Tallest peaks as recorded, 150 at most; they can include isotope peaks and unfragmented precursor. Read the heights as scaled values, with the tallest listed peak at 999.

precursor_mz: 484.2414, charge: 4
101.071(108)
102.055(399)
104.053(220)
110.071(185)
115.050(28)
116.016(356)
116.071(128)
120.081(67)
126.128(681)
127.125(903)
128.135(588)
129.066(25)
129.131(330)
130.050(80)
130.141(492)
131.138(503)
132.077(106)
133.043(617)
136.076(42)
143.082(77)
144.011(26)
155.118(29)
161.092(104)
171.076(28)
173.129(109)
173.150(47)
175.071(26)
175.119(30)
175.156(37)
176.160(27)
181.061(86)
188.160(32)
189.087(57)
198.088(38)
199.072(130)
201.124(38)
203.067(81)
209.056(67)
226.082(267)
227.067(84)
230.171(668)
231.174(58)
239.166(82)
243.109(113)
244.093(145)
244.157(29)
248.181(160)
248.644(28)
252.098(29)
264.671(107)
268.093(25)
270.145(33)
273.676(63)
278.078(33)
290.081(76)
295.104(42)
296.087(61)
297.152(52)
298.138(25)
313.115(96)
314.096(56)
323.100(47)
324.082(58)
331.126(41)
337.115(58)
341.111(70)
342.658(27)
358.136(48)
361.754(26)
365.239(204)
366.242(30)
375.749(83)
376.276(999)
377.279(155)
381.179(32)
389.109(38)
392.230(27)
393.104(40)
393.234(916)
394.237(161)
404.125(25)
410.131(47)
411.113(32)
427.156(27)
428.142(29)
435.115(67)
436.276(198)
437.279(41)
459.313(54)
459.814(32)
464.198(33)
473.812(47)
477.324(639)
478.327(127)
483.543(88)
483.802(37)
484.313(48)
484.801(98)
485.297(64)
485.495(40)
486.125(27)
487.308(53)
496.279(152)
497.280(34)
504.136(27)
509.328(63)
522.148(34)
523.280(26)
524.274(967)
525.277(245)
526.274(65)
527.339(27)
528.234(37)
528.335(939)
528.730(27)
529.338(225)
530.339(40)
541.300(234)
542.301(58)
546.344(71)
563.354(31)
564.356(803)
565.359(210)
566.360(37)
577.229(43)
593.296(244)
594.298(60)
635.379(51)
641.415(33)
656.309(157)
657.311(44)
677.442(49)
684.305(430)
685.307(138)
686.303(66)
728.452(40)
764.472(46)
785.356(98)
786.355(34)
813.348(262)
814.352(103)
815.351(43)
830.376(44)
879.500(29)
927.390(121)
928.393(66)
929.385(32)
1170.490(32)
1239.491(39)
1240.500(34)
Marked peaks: 376.276 -> y1 +K(tmt) | 477.324 -> y2 +T | 239.166 -> y2^2 | 564.356 -> y3 +S | 677.442 -> y4 +I | 764.472 -> y5 +S | 879.500 -> y6 +D | 393.234 -> b1 +(tmt)-Y | 524.274 -> b2 +M | 684.305 -> b3 +C(cam) | 813.348 -> b4 +E | 927.390 -> b5 +N | 459.313 -> y2-18 | 546.344 -> y3-18 | 273.676 -> y3-18^2 | 1239.491 -> b8-18 | 365.239 -> a1 | 496.279 -> a2 | 656.309 -> a3 | 785.356 -> a4 | 161.092 -> internal ST-28 | 171.076 -> internal ST-18 | 173.129 -> internal SI-28 | 175.071 -> internal DS-28 | 189.087 -> internal ST | 201.124 -> internal SI | 203.067 -> internal DS | 226.082 -> internal EN-18 | 243.109 -> internal NQ | 244.093 -> internal EN | 290.081 -> internal C(cam)E | 313.115 -> internal QDS-18 | 331.126 -> internal QDS | 358.136 -> internal NQD | 404.125 -> internal C(cam)EN | 101.071 -> immonium Q | 102.055 -> immonium E | 104.053 -> immonium M | 133.043 -> immonium C(cam) | 136.076 -> immonium Y | 230.171 -> intact tag | 126.128 -> tag reporter | 127.125 -> tag reporter | 128.135 -> tag reporter | 129.131 -> tag reporter | 130.141 -> tag reporter | 131.138 -> tag reporter | 231.174 -> intact tag 13C | 366.242 -> a1 13C | 377.279 -> y1 13C | 394.237 -> b1 13C | 478.327 -> y2 13C | 497.280 -> a2 13C | 525.277 -> b2 13C | 565.359 -> y3 13C | 566.360 -> y3 13C2 | 657.311 -> a3 13C | 685.307 -> b3 13C | 786.355 -> a4 13C | 814.352 -> b4 13C | 815.351 -> b4 13C2 | 928.393 -> b5 13C | 1240.500 -> b8-18 13C
Leading candidate: (tmt)-YMC(cam)ENQDSISTK(tmt) [99%]
PTMs: a TMT 6/10/11-plex tag on the N-terminus, carbamidomethylation on C3 and a TMT 6/10/11-plex tag on K12
Formula: C75[13C]8H134N18[15N]2O28S2
Mass error: +2.0 ppm
Cleavages seen: 11 of 11
From protein: Albumin (ALB, P49822)
Precursor neutral mass: 1932.936 Da
Order taken from the database: none

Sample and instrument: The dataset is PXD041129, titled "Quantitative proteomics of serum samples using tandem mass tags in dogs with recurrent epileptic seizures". The sample comes from Canis lupus. The sample: material: serum. enzyme=trypsin. Spectra from Q Exactive.